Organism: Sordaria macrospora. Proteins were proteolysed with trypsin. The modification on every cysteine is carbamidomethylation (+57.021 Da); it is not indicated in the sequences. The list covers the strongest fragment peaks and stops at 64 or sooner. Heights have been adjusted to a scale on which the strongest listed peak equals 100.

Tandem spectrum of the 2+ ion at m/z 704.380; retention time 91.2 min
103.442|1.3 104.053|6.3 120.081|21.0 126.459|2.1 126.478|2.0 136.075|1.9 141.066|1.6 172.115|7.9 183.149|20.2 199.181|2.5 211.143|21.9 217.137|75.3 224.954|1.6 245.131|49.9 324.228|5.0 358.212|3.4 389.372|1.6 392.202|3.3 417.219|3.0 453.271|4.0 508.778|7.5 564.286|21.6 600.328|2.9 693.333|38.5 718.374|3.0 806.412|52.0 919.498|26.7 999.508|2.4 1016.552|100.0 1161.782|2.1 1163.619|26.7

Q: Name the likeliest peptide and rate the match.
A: MIFPLLEFNAGR
Match confidence: high

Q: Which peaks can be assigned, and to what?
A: {"104.05": "immonium M", "120.08": "immonium F", "183.15": "internal-PL-CO", "211.14": "internal-PL", "217.14": "a(2)", "245.13": "b(2)", "324.23": "internal-PLL", "358.21": "internal-IFP", "392.20": "b(3)", "417.22": "y(4)", "453.27": "internal-PLLE", "508.78": "y(9)++", "564.29": "y(5)", "693.33": "y(6)", "806.41": "y(7)", "919.50": "y(8)", "1016.55": "y(9)", "1163.62": "y(10)"}

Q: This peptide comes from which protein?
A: Eukaryotic translation initiation factor 3 subunit E (INT6, A0A8S9A3I4), residues 32 to 43.

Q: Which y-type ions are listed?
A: y4, y5, y6, y7, y8, y9 and y10.

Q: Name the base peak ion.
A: m/z 1016.552 is identified as y(9), representing the last 9 residues (PLLEFNAGR), charge 1+.

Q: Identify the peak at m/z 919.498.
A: m/z 919.498 = y(8); the last 8 residues (LLEFNAGR), charge 1+.